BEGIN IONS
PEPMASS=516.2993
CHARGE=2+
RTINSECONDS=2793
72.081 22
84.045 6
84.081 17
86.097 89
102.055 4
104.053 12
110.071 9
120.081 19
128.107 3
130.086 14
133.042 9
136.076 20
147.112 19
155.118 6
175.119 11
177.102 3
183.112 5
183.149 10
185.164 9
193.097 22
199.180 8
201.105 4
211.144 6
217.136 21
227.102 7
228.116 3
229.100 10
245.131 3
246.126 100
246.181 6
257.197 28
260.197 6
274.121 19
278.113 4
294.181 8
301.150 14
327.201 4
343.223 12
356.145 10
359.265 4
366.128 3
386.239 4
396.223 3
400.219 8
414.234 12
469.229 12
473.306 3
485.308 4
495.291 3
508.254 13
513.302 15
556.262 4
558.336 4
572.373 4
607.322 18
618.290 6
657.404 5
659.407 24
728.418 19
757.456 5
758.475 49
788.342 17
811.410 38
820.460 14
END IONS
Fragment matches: 72.081 -> immonium V | 84.081 -> immonium K-17 | 86.097 -> immonium L/I | 130.086 -> y(1)-17 | 133.042 -> a(1) | 147.112 -> y(1) | 246.126 -> a(2) | 246.181 -> y(2) | 274.121 -> b(2) | 301.150 -> int SVN | 327.201 -> int VNI | 359.265 -> y(3) | 400.219 -> int VSVN | 414.234 -> int SVNI | 473.306 -> y(4) | 572.373 -> y(5) | 659.407 -> y(6) | 758.475 -> y(7)
Hits:
1) C[Carbamidomethyl]IVSVNIVK (99%)
Chemical formula: C45H82N12O13S
Calculated mass: 1030.5845 Da
Precursor mass error: -0.4 ppm
Bond coverage: 7 of 8
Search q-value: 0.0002
Order not fixed by the main ion series: C1-I2

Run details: Sample: Schistosoma mansoni. The sample: material: esophageal fragment of adult worm; time: adult, 45 days after mouse infection. Proteins were subjected to digestion with trypsin. Measurements were performed with Q Exactive HF as the instrument.